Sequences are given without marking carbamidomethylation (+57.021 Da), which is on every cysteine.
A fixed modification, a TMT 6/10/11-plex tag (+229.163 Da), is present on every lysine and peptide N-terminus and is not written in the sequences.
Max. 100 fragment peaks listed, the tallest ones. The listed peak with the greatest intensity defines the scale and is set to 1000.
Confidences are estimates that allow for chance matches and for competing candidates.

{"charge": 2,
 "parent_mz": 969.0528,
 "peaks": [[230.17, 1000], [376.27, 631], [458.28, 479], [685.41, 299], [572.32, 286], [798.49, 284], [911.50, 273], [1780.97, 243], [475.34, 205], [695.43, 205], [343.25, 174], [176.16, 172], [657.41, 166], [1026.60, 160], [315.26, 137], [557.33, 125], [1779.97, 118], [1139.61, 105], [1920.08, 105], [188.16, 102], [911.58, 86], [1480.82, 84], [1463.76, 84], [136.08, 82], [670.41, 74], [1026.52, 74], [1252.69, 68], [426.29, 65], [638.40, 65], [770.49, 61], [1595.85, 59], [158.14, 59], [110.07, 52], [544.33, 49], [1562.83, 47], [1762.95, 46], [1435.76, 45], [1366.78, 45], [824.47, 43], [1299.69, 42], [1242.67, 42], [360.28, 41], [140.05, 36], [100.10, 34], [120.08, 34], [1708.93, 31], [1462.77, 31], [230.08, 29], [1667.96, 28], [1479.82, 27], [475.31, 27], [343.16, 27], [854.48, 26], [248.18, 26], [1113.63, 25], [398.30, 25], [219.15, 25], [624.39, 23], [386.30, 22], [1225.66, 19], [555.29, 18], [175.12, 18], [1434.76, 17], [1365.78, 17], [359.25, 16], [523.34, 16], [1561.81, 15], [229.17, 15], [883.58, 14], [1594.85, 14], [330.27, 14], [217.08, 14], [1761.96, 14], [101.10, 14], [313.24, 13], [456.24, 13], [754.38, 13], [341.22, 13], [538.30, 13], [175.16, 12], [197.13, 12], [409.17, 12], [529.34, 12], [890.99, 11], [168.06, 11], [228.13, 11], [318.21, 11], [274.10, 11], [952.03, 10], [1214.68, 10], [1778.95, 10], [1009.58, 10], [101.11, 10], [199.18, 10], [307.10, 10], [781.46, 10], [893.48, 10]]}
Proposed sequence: LDNLLLDSEGYVK
Est. probability: 0.99
Runners-up: none found
Mods: only the fixed ones | Theoretical neutral mass: 1936.0923 Da | Share of listed intensity explained: 71% | Bonds covered: 12 of 12 | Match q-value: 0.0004 | Protein: protein kinase C (NEMVEDRAFT_v1g98367, A7RYZ0)
Peak assignments: cleaved tag at 230.17, y1 at 376.27, b2 at 458.28, b4 at 685.41, b3 at 572.32, b5 at 798.49, y6 at 911.50, y2 at 475.34, y4 at 695.43, b1 at 343.25, a4 at 657.41, b7 at 1026.60, a1 at 315.26, y8 at 1139.61, b6 at 911.58, immonium Y at 136.08, y7 at 1026.52, y9 at 1252.69, y3 at 638.40, a5 at 770.49, a3 at 544.33, y5 at 824.47, b10 at 1299.69, b9 at 1242.67, b11 at 1462.77, int DN at 230.08, y11 at 1479.82, int DNL at 343.16, b8 at 1113.63, b3-NH3 at 555.29, a11 at 1434.76, y10 at 1365.78, y1-NH3 at 359.25, a6 at 883.58, y12 at 1594.85, int SE at 217.08, int DNLL at 456.24, int NLL at 341.22, int NL at 228.13, int SEG at 274.10, a9 at 1214.68, b7-NH3 at 1009.58, b5-NH3 at 781.46, y6-H2O at 893.48

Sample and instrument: The analysed material came from Nematostella vectensis. Sample conditions: material: decellularized mesoglea (extracellular matrix). The peptides result from digestion with trypsin. MS/MS acquired on Q Exactive.